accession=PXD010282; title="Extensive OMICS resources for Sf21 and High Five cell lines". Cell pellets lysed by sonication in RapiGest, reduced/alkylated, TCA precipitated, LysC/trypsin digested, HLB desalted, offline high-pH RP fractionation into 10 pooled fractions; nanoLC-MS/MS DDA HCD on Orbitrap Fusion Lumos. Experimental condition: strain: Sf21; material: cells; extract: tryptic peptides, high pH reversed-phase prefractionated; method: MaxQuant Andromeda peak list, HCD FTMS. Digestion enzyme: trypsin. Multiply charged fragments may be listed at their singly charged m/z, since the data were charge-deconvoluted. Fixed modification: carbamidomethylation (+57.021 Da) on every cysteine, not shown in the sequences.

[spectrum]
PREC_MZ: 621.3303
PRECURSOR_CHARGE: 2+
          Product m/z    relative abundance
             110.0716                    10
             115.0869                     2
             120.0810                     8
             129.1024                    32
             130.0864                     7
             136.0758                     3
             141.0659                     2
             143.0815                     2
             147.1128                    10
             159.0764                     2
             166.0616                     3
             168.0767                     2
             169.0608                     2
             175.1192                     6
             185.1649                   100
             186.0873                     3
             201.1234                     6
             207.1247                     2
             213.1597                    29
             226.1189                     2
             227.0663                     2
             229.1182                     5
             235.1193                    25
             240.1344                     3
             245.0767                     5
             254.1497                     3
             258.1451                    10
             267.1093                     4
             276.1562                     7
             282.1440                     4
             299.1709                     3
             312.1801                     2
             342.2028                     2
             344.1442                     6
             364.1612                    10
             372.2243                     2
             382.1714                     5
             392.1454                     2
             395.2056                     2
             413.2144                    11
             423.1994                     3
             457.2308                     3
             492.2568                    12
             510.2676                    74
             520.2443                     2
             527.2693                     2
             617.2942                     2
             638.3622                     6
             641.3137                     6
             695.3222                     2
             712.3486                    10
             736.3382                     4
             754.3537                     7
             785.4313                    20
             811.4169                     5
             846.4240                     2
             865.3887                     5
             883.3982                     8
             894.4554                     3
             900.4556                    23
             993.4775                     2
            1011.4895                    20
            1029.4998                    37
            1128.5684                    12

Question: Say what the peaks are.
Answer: 110.0716 = imm(H); 120.0810 = imm(F); 129.1024 = y1-H2O+; 130.0864 = y1-NH3+; 147.1128 = y1+; 185.1649 = a2+; 201.1234 = int(VE-CO); 207.1247 = int(PH-CO); 213.1597 = b2+; 227.0663 = int(ED-H2O); 229.1182 = int(VE); 235.1193 = int(PH); 245.0767 = int(ED); 258.1451 = y2-H2O+; 267.1093 = int(HE); 276.1562 = y2+; 342.2028 = b3+; 344.1442 = int(VED); 364.1612 = int(PHE); 392.1454 = int(EDF); 395.2056 = y3-H2O+; 413.2144 = y3+; 457.2308 = b4+; 492.2568 = y4-H2O+; 510.2676 = y4+; 520.2443 = int(EDFK); 638.3622 = y5+; 785.4313 = y6+; 900.4556 = y7+; 1011.4895 = y8-H2O+; 1029.4998 = y8+; 1128.5684 = y9+

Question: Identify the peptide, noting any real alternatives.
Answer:
- LVEDFKPHEK | very high, 99%

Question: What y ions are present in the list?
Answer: y1, y2, y3, y4, y5, y6, y7, y8 and y9.